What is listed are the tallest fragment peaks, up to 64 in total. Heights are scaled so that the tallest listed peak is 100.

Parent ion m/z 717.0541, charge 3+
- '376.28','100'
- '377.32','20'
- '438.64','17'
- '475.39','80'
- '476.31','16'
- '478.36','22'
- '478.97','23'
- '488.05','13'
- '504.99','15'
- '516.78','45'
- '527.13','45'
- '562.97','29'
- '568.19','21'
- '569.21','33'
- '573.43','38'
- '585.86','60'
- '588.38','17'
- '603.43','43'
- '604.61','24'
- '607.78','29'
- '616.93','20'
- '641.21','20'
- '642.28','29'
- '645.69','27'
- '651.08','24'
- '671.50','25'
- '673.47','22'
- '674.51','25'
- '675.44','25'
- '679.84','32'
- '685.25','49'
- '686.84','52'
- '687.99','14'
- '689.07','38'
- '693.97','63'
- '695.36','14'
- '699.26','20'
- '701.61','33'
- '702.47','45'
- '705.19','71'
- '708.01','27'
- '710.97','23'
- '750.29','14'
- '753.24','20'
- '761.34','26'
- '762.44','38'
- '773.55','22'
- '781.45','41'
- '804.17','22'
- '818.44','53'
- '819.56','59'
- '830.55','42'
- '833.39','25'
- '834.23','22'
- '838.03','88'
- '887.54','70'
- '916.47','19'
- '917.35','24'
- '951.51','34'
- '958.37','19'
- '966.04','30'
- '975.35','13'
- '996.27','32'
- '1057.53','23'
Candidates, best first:
* [TMT6plex]-MFSHDGAGLSSGAGGLVK[TMT6plex] [99%]
Formula: C88[13C]8H155N23[15N]2O28S
Monoisotopic mass: 2148.1403 Da
Explained intensity: 34%
Bonds covered: 11 of 17
Source protein: Rapamycin-insensitive companion of mTOR (Rictor, Q6QI06)
Residues: 1459-1476
Observed mass: 2148.140 Da
Ions assigned:
| m/z | ion |
|---|---|
| 376.28 | y1 |
| 475.39 | y2 |
| 588.38 | y3 |
| 702.47 | y5 |
| 773.55 | y6 |
| 830.55 | y7 |
| 975.35 | b7 |
| 516.78 | b8^2+ |
| 573.43 | b9^2+ |
| 616.93 | b10^2+ |
| 689.07 | b12^2+ |
| 753.24 | b14^2+ |
| 781.45 | b15^2+ |
| 838.03 | b16^2+ |
| 887.54 | b17^2+ |
| 377.32 | y1 isotope |
| 476.31 | y2 isotope |

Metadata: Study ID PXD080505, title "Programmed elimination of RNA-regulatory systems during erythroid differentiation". Species listed for the study: Homo sapiens and Mus musculus. Sorted reticulocytes lysed in urea, reduced/alkylated, chloroform-methanol precipitated, Trypsin/LysC digested, TMT labeled, pooled, basic pH reversed-phase fractionated (12 fractions), nanoLC on Accucore C18, Orbitrap Lumos/Ascend with FAIMS in SPS-MS3 mode. Recorded for this sample: material: sorted blood reticulocytes; method: TMT multiplexed, SPS-MS3 with FAIMS; fraction: BPRP fraction 01. The proteins were cleaved with trypsin. Fragmentation = CID. Fragment m/z values are accurate only to about 0.5.